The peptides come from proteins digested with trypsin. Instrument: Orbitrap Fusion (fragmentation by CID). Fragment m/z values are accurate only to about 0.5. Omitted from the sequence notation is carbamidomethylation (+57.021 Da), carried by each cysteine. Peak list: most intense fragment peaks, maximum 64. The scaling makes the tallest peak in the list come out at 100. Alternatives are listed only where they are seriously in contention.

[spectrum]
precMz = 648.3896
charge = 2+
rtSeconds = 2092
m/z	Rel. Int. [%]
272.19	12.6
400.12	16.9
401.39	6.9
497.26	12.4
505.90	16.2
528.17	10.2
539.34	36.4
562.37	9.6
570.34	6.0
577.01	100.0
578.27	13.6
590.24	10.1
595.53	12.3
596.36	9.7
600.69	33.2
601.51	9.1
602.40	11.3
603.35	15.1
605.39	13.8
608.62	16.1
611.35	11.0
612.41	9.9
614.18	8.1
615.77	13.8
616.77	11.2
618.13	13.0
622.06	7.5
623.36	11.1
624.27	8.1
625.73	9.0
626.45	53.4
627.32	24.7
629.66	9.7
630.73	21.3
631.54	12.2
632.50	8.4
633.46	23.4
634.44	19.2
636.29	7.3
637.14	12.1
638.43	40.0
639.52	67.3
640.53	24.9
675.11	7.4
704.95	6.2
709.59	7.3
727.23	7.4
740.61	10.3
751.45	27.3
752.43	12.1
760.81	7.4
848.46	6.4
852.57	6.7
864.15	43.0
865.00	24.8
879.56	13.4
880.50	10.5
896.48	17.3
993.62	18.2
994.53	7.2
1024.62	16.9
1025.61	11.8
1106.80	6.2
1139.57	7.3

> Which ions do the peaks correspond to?
y2 at 272.19 | y8 2+ at 505.90 | y9 2+ at 562.37 | b5 at 528.17 | b9 at 1024.62 | y6-NH3 at 751.45 | b6-H2O at 623.36 | b4 or y3 at 400.12 | y7 or b8 at 896.48 | precursor-H2O 2+ at 639.52 | y6-NH3 iso1 at 752.43 | b9 iso1 at 1025.61

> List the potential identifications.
{"ATINQLVRQPR": "confident"}

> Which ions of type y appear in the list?
y2, y8 and y9.

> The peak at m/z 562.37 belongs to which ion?
m/z 562.37 = y9 2+; the last 9 residues (INQLVRQPR), charge 2+.

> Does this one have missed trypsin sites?
1, on the C-terminal side of R8.